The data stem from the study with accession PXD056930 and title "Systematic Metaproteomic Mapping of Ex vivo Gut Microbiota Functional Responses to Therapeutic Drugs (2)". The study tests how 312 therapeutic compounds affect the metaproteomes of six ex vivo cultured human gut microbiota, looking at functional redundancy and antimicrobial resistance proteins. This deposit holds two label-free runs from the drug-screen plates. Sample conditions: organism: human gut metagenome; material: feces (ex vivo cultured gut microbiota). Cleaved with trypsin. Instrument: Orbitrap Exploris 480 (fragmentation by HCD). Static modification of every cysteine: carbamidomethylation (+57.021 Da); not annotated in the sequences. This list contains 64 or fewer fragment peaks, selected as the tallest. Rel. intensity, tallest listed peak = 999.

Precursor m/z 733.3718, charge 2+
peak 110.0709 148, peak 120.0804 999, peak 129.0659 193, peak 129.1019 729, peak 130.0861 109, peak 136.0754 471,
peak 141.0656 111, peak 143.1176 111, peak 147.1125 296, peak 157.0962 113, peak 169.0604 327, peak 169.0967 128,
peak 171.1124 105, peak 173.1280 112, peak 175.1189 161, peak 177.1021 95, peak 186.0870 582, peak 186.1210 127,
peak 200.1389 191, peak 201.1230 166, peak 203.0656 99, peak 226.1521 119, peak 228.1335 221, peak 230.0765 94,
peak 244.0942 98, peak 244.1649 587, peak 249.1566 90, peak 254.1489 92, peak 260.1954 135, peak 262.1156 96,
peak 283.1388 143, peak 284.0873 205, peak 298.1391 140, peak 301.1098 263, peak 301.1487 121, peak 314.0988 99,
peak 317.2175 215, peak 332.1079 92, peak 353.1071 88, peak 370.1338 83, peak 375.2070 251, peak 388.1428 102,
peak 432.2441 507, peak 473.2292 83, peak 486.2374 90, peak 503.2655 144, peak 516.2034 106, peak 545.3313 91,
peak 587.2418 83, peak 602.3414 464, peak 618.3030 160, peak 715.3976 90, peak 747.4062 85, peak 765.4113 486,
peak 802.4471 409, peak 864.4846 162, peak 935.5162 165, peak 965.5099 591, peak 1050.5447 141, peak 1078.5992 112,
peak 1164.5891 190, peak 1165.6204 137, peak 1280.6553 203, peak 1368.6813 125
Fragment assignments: y1 147.1125; y2 244.1649; y3 375.2070; y4 503.2655; y5 602.3414; y7 802.4471; y8 965.5099; y9 1078.5992; y10 1165.6204; y11 1280.6553; b2 186.0870; b3 301.1098; b4 388.1428; y1-H2O 129.1019; y1-NH3 130.0861; y4-NH3 486.2374; b2-NH3 169.0604; b3-NH3 284.0873; b4-H2O 370.1338; int. SL-CO 173.1280; int. VQ-CO 200.1389; int. SL 201.1230; int. DS 203.0656; int. VQ 228.1335; int. QD 244.0942; Imm-Y 136.0754
Top hit: GQDSLYSIVQMPK (prob. 99%)
PTMs: none | Molecular formula: C64H104N16O21S | Mass error: +0.5 ppm | Explained intensity: 53% | Cleavages seen: 10 of 12 | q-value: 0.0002 | Observed mass: 1464.729 Da